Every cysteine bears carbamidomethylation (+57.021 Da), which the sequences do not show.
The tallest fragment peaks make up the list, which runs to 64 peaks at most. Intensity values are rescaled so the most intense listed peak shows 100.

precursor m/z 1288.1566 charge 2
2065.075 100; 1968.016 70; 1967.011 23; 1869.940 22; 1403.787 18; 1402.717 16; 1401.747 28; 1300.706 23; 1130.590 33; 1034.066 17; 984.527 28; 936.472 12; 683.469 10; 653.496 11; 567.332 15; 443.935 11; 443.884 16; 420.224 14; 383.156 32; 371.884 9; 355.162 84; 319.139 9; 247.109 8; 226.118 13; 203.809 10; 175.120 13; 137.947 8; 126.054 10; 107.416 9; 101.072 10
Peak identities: 101.072 = immonium Q, 175.120 = y1, 226.118 = int(QP), 355.162 = a4, 383.156 = b4, 420.224 = int(QPPP), 567.332 = y5, 984.527 = y18^2, 1130.590 = y10, 1300.706 = y12, 1401.747 = y13, 1968.016 = y18, 2065.075 = y19
Possible identities:
#1 [Gln->pyro-Glu]-QGDVQPPPQMITGIGTEYIHGVVR: 90%
Molecular formula: C114H179N31O35S
Intensity explained: 68%
Precursor neutral mass: 2574.299 Da
Order taken from the database: Q1-V4, P7-I11, G13-I14, G15-I19, H20-V23

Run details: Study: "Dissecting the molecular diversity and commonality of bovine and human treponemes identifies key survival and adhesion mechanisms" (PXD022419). Conditions of this sample: material: cell pellet. Cleaved with trypsin. For these measurements the instrument was Q Exactive.